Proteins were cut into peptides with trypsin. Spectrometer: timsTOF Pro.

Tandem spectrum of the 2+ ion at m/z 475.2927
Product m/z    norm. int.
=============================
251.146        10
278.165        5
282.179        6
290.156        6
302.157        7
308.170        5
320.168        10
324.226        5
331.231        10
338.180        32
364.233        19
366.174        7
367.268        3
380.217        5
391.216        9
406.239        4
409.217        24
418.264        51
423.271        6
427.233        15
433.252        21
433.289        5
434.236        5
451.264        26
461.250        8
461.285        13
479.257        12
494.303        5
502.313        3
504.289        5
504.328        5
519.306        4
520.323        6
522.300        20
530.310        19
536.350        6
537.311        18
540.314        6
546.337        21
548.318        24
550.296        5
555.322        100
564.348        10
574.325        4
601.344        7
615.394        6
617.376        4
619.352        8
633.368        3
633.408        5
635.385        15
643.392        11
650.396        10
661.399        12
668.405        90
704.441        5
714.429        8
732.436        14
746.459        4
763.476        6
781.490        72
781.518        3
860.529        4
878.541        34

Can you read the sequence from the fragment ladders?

The precursor at m/z 475.2927 with charge 2+ has a neutral mass of 948.571 Da.

y fragments, read from the C-terminus, starting with one water and one proton (19.018):
y? 331.231: +312.213 = possibly R + R
y? 418.264: +87.033 = S
y? 555.322: +137.058 = H
y? 668.405: +113.083 = L/I
y? 781.490: +113.085 = L/I
y? 878.541: +97.051 = P
Delta (MH+ - last y): 71.04 = A

b ladder from the N-terminus, baseline proton = 1.007:
b? 282.179: +281.172 = an open gap
b? 619.352: +337.173 = an open gap
b? 732.436: +113.084 = L/I
Spacing between the final b ion and MH+ minus water: 199.13 = a gap, perhaps A + K

These singly charged ions give only part of the sequence: APLLHSL(199.13 Da). Any L could be I.

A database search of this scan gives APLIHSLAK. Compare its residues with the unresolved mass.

The gap of 199.13 is AK, calculated 199.132.
Peptide mass: 948.576 Da (calculated).

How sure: almost certain
Matched peaks: {"331.231": "y3", "418.264": "y4", "555.322": "y5", "278.165": "y5 2+", "668.405": "y6", "781.490": "y7", "878.541": "y8", "282.179": "b3", "619.352": "b6", "732.436": "b7", "537.311": "y5-H2O", "650.396": "y6-H2O", "763.476": "y7-H2O", "860.529": "y8-H2O", "601.344": "b6-H2O", "714.429": "b7-H2O", "704.441": "a7", "320.168": "int(IHS-H2O)", "324.226": "int(PLI)", "338.180": "int(IHS)", "364.233": "int(LIH)", "409.217": "int(HSLA)", "451.264": "int(LIHS)", "461.285": "int(PLIH)", "548.318": "int(PLIHS)", "661.399": "int(PLIHSL)"}